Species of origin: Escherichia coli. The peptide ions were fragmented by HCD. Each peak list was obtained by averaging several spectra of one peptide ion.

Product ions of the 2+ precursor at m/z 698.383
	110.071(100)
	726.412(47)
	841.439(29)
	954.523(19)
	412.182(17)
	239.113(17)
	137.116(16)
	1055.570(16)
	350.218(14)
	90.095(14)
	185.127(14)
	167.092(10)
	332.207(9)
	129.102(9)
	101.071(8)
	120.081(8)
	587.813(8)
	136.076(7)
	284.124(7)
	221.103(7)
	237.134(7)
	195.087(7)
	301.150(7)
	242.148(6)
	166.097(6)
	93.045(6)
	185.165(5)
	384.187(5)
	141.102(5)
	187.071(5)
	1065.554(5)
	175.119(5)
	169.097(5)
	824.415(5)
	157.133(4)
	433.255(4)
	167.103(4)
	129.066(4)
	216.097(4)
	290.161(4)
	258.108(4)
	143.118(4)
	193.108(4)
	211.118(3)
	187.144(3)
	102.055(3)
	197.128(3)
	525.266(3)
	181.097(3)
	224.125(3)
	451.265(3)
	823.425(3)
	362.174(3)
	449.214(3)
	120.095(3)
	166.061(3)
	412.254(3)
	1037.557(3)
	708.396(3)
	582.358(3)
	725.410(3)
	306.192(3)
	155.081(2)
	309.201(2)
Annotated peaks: 110.071 [imm. H], 185.165 [a2], 216.097 [y2-NH3], 242.148 [GLA internal], 332.207 [b3-H2O], 350.218 [b3], 433.255 [b4-H2O], 451.265 [b4], 823.425 [b8]
Hits:
1) LVHTLN(deam)GSGLAVGR(cit)	tentative